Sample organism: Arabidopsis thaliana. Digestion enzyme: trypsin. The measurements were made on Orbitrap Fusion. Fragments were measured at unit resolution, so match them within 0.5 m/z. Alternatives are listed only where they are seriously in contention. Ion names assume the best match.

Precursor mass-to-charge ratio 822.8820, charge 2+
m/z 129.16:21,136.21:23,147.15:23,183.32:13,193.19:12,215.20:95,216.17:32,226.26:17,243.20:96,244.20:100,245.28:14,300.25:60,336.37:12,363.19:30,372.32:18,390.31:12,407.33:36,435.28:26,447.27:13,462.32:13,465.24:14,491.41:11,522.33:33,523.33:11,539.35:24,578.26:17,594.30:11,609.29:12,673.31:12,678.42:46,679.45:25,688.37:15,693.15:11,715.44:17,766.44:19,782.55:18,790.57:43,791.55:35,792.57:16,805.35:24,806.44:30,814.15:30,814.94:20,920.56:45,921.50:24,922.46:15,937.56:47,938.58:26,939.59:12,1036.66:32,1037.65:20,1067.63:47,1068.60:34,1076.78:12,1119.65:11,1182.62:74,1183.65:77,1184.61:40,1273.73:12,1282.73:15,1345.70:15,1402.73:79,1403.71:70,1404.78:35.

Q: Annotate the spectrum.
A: 129.16 = y1-H2O; 136.21 = imm Y; 147.15 = y1; 215.20 = a2; 226.26 = y2-H2O; 243.20 = b2; 244.20 = y2; 300.25 = b3; 390.31 = y3-NH3; 407.33 = y3; 435.28 = a4; 522.33 = y4; 523.33 = y4 13C; 578.26 = b5; 673.31 = y11^2; 678.42 = y6; 679.45 = y6 13C; 766.44 = y13^2; 806.44 = y7; 814.15 = p-H2O^2; 920.56 = y8; 921.50 = y8 13C; 1067.63 = y9; 1068.60 = y9 13C; 1182.62 = y10; 1345.70 = y11; 1402.73 = y12; 1403.71 = y12 13C

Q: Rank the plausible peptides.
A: IEGYDFNQGVDYPK 0.99

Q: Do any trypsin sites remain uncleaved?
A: None present.

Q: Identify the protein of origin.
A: Deoxyhypusine synthase (DHS, Q9FI94), residues 28 to 41; the same sequence is also encoded elsewhere (other genes: 1).

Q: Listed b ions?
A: b2, b3 and b5.

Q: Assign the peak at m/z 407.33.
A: m/z 407.33: y3, the last 3 residues (YPK), charge 1+.